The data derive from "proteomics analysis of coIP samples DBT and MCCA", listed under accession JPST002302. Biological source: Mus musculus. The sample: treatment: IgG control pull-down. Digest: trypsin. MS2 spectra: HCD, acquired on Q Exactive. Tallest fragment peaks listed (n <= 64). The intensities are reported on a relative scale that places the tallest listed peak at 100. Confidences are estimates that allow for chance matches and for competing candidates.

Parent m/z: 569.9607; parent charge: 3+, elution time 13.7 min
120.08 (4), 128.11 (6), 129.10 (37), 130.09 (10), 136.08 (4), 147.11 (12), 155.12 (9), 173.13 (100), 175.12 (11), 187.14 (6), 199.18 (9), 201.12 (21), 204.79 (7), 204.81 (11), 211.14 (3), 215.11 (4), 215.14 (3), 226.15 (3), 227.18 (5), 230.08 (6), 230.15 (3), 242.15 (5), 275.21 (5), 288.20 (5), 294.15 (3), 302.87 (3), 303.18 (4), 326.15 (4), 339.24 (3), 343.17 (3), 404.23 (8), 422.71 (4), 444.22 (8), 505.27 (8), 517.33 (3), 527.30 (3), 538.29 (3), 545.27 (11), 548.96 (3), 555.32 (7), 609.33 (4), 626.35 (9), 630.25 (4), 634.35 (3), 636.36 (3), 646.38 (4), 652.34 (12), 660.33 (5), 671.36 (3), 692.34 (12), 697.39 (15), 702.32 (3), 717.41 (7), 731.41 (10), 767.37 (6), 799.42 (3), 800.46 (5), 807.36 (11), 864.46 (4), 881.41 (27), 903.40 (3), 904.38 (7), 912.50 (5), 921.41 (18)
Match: K(ac)AITDAAMM(ox)AEELKK (0.80); K(ac)AITDAAM(ox)MAEELKK (0.05)
The site of the modification is ambiguous.
Peak labels, assuming the first:
120.08 4 n/a
128.11 6 n/a
129.10 37 y1-H2O
130.09 10 y1-NH3
136.08 4 n/a
147.11 12 y1
155.12 9 n/a
173.13 100 n/a
175.12 11 n/a
187.14 6 n/a
199.18 9 n/a
201.12 21 n/a
204.79 7 n/a
204.81 11 n/a
211.14 3 n/a
215.11 4 n/a
215.14 3 n/a
226.15 3 n/a
227.18 5 n/a
230.08 6 n/a
230.15 3 n/a
242.15 5 b2
275.21 5 y2
288.20 5 n/a
294.15 3 n/a
302.87 3 n/a
303.18 4 n/a
326.15 4 n/a
339.24 3 n/a
343.17 3 n/a
404.23 8 n/a
422.71 4 b8++
444.22 8 n/a
505.27 8 n/a
517.33 3 y4
527.30 3 n/a
538.29 3 n/a
545.27 11 n/a
548.96 3 n/a
555.32 7 n/a
609.33 4 n/a
626.35 9 n/a
630.25 4 n/a
634.35 3 n/a
636.36 3 n/a
646.38 4 y5
652.34 12 n/a
660.33 5 n/a
671.36 3 n/a
692.34 12 n/a
697.39 15 n/a
702.32 3 n/a
717.41 7 y6
731.41 10 n/a
767.37 6 n/a
799.42 3 n/a
800.46 5 y7-CH4SO
807.36 11 n/a
864.46 4 n/a
881.41 27 n/a
903.40 3 n/a
904.38 7 n/a
912.50 5 n/a
921.41 18 n/a